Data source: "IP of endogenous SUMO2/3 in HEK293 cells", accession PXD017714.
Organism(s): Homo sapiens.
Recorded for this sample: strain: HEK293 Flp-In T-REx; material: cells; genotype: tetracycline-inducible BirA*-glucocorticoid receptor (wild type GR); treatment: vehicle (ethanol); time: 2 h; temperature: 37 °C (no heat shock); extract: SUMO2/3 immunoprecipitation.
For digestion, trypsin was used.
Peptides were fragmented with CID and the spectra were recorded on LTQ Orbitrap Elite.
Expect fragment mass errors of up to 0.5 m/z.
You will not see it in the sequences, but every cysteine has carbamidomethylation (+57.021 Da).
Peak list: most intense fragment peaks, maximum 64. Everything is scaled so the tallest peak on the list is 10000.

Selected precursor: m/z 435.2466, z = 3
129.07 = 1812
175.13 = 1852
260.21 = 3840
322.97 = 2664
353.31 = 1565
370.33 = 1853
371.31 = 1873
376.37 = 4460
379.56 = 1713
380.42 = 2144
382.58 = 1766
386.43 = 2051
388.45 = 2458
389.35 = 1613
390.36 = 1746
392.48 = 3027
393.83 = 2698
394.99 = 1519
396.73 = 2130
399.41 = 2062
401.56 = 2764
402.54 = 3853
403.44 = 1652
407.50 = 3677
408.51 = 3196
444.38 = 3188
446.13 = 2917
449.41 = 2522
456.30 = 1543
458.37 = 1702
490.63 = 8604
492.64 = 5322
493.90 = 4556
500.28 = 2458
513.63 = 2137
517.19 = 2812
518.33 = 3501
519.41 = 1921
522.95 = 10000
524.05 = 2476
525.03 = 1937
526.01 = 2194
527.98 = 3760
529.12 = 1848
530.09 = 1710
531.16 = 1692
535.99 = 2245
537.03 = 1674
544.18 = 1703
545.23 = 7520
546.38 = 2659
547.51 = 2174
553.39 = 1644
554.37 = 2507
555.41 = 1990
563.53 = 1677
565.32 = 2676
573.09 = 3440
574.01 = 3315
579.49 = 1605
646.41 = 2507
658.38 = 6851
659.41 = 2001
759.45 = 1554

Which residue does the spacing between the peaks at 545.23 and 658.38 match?
The gap equals 113.15 and corresponds to leucine or isoleucine (L/I), which has a residue mass of 113.08.

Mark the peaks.
260.21 y2; 518.33 y4; 646.41 y5; 759.45 y6; 380.42 y6^2+; 446.13 b4; 545.23 b5; 658.38 b6; 393.83 b7^2+; 458.37 b8^2+; 522.95 b9^2+; 579.49 b10^2+; 500.28 y4-H2O; 449.41 b8-H2O^2+; 129.07 y1-H2O or a1; 546.38 b5 isotope; 659.41 b6 isotope

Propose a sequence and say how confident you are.
* RDSSVIKEEIK: firm, 99%